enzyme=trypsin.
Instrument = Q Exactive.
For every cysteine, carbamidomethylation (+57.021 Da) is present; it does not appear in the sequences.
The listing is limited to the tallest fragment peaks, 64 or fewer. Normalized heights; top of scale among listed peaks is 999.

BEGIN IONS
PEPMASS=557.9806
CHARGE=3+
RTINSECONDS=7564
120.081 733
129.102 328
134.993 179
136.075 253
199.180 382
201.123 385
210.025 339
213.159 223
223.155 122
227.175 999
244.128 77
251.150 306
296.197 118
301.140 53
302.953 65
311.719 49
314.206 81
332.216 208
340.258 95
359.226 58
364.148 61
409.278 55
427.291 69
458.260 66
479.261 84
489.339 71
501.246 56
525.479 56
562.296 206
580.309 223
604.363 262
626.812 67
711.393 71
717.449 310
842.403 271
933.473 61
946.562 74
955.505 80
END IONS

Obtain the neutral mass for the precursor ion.
Take the m/z, subtract 1.00728, multiply what remains by 3, and you get 1670.920 Da.

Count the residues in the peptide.
Its length is 14 residues.

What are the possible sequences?
HLDLTFDLLDKTLK
Match probability: 99%

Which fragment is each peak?
489.339: y4
604.363: y5
717.449: y6
359.226: y6^2
711.393: y12^2
251.150: b2
479.261: b4
580.309: b5
842.403: b7
129.102: y1-H2O
562.296: b5-H2O
223.155: a2
364.148: internal-TFD
458.260: internal-LDKT
120.081: imm. F

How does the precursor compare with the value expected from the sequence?
From the calculated m/z, 557.9821, an error of -2.6 ppm follows.

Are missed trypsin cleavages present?
1, located after K11.

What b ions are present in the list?
b2, b4, b5 and b7.